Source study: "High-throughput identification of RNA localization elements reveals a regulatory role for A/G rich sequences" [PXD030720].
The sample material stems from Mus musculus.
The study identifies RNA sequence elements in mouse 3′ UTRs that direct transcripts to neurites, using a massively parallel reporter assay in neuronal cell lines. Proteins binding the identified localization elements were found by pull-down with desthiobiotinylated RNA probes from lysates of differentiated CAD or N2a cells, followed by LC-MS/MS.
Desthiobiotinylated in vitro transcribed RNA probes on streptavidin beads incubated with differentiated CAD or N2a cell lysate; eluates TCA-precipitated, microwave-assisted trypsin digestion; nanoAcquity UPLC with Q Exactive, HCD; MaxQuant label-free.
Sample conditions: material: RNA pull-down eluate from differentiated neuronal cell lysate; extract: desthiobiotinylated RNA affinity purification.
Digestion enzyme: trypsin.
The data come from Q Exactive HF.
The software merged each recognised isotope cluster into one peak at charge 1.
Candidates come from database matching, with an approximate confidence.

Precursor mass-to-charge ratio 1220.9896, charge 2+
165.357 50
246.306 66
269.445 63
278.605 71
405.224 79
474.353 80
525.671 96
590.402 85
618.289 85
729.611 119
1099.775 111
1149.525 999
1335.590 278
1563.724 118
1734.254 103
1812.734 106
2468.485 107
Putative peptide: DDGEDSEMQVDAPSDSSAMAQQK
Conf.: 60%
Measured neutral mass: 2439.965 Da
What each peak is: y11 at 1149.525; y13 at 1335.590